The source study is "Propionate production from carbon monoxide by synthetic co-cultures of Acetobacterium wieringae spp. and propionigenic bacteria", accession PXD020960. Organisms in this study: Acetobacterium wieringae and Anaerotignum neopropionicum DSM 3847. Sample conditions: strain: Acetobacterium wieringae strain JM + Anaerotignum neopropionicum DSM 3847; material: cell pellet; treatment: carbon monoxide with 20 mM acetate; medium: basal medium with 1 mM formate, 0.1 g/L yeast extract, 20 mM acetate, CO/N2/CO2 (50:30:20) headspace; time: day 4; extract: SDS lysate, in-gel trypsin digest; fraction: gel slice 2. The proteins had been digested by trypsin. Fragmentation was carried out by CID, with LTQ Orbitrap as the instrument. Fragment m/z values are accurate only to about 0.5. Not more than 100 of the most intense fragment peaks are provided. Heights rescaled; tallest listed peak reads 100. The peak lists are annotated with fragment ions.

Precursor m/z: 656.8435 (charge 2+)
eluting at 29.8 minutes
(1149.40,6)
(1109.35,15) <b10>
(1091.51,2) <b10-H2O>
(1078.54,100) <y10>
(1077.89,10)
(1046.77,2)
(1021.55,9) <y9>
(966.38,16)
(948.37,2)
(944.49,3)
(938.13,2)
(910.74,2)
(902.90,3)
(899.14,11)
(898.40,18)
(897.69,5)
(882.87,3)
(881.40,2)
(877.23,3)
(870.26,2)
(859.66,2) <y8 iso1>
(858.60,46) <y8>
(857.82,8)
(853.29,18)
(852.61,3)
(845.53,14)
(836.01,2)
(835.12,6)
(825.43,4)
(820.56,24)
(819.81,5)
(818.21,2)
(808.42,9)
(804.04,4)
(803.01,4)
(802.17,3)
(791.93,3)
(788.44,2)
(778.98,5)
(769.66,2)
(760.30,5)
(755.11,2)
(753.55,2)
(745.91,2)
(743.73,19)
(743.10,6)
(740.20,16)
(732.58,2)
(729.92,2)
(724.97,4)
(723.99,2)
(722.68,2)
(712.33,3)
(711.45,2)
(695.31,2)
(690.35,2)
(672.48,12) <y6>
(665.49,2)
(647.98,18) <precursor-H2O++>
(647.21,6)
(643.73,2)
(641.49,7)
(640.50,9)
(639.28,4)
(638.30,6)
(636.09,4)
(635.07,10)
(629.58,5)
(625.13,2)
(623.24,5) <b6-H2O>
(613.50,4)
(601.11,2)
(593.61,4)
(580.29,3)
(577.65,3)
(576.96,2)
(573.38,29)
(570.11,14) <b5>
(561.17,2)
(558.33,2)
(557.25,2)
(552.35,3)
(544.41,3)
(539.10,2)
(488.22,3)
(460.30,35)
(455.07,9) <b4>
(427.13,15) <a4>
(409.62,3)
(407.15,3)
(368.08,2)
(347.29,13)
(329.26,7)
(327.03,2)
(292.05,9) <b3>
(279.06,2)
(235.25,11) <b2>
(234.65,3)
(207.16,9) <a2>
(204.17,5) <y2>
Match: YAGYDAIIIEGK [99%]
Modifications: none; Mass error: +1.0 ppm; Intensity explained: 38%; Organism: Acetobacterium wieringae; Neutral mass: 1311.672 Da